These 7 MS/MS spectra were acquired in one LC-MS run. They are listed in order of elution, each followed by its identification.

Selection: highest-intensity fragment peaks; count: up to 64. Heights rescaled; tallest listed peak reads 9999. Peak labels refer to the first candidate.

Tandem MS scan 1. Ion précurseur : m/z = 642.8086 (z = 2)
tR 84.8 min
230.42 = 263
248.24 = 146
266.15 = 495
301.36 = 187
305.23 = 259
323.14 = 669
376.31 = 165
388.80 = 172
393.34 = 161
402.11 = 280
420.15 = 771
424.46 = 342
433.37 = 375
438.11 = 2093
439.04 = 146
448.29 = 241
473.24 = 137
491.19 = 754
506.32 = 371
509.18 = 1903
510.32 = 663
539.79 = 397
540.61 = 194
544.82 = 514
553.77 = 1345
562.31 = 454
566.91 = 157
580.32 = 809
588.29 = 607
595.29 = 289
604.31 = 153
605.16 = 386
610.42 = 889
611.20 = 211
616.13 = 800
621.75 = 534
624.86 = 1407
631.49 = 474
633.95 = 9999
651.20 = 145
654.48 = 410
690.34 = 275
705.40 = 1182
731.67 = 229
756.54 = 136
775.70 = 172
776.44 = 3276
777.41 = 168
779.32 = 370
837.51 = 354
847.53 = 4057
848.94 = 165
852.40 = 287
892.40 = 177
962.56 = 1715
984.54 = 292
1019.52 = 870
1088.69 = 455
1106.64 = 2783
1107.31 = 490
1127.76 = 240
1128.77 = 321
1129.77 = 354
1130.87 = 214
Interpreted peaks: 266.15: y2, 323.14: y3, 420.15: y4-H2O, 438.11: y4, 439.04: y4 13C, 491.19: y5-H2O, 506.32: b2, 509.18: y5, 510.32: y5 13C, 562.31: y6-H2O, 580.32: y6, 633.95: parent-H2O^2, 705.40: b4, 776.44: b5, 777.41: b5 13C, 779.32: y8, 847.53: b6, 962.56: b7, 1019.52: b8, 1088.69: b9-H2O, 1106.64: b9
Putative peptide: [TMT6plex]-YLQAAADGSC[Carbamidomethyl]
Reliability: secure

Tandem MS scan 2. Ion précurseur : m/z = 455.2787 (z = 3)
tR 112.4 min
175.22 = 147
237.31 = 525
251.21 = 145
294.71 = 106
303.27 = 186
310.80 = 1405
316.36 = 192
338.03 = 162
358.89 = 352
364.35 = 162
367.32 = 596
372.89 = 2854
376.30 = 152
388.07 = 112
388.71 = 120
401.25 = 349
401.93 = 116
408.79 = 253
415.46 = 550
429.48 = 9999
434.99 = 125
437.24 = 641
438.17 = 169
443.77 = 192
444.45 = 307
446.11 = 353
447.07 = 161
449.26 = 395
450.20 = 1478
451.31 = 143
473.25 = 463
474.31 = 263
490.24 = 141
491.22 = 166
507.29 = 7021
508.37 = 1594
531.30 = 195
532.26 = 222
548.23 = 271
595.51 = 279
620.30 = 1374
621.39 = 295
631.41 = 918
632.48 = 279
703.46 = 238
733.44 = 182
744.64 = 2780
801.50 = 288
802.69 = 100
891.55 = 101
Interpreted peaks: 310.80: y5^2, 367.32: y6^2, 372.89: b7^2, 429.48: b8^2, 450.20: y3, 451.31: y3 13C, 507.29: y4, 508.37: y4 13C, 532.26: b5, 595.51: b11^2, 620.30: y5, 621.39: y5 13C, 631.41: b6, 632.48: b6 13C, 744.64: b7
Putative peptide: LHLPAVLLGFQR
Reliability: secure

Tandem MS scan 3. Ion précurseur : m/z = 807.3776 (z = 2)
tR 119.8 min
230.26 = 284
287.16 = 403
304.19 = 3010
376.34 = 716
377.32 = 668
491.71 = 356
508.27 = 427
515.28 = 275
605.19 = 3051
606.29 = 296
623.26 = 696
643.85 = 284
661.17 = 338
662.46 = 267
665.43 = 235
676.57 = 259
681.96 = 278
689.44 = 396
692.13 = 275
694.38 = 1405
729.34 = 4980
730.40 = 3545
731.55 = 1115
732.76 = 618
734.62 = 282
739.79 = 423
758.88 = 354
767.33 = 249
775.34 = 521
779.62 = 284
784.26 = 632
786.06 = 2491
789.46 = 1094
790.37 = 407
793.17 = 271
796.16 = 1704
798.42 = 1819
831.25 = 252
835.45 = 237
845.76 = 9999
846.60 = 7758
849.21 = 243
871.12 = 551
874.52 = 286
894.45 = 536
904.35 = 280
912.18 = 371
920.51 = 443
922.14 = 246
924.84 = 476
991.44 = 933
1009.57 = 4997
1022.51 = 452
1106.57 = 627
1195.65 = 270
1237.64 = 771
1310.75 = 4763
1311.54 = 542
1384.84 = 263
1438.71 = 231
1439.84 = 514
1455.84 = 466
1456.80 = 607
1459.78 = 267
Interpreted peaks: 287.16: y2-NH3, 304.19: y2, 377.32: b1, 508.27: b2, 605.19: y4, 606.29: y4 13C, 694.38: b4, 789.46: b5-H2O, 798.42: parent-H2O^2, 894.45: b6, 920.51: y7, 991.44: b7-H2O, 1009.57: b7, 1106.57: y9, 1195.65: b8, 1237.64: y10, 1310.75: b9, 1439.84: b10
Putative peptide: [TMT6plex]-FMGELSDWDER
Reliability: secure

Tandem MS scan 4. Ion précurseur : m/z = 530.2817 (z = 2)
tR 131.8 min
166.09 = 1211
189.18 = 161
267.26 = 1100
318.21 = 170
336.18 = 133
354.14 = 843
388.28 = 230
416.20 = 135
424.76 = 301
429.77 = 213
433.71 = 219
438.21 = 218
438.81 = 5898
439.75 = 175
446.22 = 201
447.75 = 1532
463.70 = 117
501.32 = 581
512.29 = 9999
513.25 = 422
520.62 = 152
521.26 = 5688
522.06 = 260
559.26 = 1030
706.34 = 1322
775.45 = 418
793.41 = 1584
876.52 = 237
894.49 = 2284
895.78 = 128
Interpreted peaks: 166.09: y1, 267.26: y2, 336.18: y3-H2O, 354.14: y3, 446.22: b2, 501.32: y4, 521.26: parent-H2O^2, 559.26: b3, 706.34: b4, 775.45: b5-H2O, 793.41: b5, 876.52: b6-H2O, 894.49: b6
Putative peptide: [TMT6plex]-SEIFSTF
Reliability: secure

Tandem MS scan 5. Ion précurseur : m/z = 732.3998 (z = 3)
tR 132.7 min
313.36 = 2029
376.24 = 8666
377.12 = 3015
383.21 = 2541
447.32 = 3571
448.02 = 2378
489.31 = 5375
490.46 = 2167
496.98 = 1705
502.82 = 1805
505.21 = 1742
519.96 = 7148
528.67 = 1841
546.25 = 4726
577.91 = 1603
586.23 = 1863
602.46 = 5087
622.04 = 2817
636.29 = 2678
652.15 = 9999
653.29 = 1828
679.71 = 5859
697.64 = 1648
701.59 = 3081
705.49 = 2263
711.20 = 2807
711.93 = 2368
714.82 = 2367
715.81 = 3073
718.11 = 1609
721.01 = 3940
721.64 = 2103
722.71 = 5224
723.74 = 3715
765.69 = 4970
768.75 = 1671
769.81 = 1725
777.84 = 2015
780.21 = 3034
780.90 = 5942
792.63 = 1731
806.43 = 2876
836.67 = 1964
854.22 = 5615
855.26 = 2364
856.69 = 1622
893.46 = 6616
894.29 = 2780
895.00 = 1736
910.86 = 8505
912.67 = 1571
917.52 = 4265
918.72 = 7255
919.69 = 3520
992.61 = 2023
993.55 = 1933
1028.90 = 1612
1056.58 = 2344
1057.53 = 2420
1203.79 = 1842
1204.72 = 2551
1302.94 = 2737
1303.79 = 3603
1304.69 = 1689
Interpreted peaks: 376.24: y1, 377.12: y1 13C, 383.21: y4^2, 447.32: b7^2, 489.31: y2, 490.46: y2 13C, 496.98: y6^2, 519.96: b8-H2O^2, 528.67: b8^2, 602.46: b9^2, 636.29: y3, 652.15: y8^2 or b10^2, 715.81: b11^2, 780.90: b12^2, 854.22: b13^2, 893.46: y5 or b7, 910.86: b14^2, 992.61: y6, 1056.58: b8
Putative peptide: [TMT6plex]-ATGYGLTYFVQEM[Oxidation]LK[TMT6plex]
Reliability: secure

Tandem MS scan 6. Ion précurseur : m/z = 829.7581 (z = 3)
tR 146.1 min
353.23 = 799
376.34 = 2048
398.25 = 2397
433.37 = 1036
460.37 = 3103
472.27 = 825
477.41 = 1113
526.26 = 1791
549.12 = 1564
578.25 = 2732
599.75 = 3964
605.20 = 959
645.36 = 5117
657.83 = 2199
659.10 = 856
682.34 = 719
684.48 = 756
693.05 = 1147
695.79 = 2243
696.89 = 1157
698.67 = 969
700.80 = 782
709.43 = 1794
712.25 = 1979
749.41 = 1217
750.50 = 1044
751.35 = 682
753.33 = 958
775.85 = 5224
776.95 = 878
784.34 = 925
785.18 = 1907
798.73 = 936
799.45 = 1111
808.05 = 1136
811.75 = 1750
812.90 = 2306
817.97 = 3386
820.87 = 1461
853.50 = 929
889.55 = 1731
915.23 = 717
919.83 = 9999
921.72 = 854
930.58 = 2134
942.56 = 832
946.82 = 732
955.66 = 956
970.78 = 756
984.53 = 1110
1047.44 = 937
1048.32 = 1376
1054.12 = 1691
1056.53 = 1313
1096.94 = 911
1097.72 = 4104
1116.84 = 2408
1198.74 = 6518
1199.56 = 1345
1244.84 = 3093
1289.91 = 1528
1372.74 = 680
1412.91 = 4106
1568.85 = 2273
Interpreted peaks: 376.34: y1, 460.37: y6^2 or y2-NH3, 477.41: y2, 578.25: y3, 645.36: y10^2, 709.43: y4, 749.41: b11^2, 775.85: b12-H2O^2, 785.18: b12^2, 817.97: y13^2, 853.50: b5, 919.83: y6, 946.82: b15-H2O^2, 955.66: b15^2, 984.53: b6, 1056.53: b17^2, 1097.72: b7, 1198.74: b8, 1199.56: b8 13C, 1289.91: y10, 1372.74: y11-H2O, 1568.85: b12
Putative peptide: [TMT6plex]-MTFQ[Deamidated]DMITPDSAPLMTTK[TMT6plex]
Reliability: probable

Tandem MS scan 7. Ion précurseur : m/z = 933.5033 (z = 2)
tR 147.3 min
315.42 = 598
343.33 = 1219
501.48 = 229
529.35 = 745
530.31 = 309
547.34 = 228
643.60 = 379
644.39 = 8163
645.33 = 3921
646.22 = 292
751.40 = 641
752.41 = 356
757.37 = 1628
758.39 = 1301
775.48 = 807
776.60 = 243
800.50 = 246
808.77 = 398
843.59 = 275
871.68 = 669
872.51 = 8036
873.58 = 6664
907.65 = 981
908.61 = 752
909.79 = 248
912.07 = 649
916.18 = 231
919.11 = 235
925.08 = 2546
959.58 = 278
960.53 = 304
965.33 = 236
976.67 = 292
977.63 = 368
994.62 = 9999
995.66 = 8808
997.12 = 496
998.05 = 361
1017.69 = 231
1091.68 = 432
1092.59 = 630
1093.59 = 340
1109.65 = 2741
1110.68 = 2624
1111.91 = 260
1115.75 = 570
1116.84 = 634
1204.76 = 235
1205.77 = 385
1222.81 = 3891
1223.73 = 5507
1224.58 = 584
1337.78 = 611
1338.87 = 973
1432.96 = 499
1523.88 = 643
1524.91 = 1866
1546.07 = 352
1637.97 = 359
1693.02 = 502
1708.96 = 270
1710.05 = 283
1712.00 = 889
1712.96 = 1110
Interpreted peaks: 315.42: a1, 343.33: b1, 501.48: a2, 529.35: b2, 530.31: b2 13C, 644.39: b3, 645.33: b3 13C, 751.40: y6, 752.41: y6 13C, 757.37: b4, 872.51: b5, 907.65: y8, 959.58: b6, 976.67: y9-H2O, 977.63: y9-NH3, 994.62: y9, 1091.68: y10-H2O, 1092.59: y10-NH3, 1093.59: y10-NH3 13C, 1109.65: y10, 1115.75: b8, 1204.76: y11-H2O, 1205.77: y11-NH3, 1222.81: y11, 1337.78: y12, 1523.88: y13
Putative peptide: [TMT6plex]-LWDIN[Deamidated]SGVSTQLFR
Reliability: secure

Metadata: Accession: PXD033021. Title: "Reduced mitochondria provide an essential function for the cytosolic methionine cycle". The sample was sourced from Paratrimastix pyriformis. Differential centrifugation fractions (9 pellets plus cytosol); SP3 trypsin digestion; TMT10plex labelling; pooled and high-pH reversed-phase fractionated into 8 fractions; nanoLC on 50 cm EASY-Spray column, Orbitrap Fusion SPS-MS3. The sample: material: cells; tmt channels: differential centrifugation subcellular fractions (LOPIT). Cleavage enzyme: trypsin. Fragmentation: CID; instrument: Orbitrap Fusion. Fragment masses are of low resolution, good to about 0.5 m/z.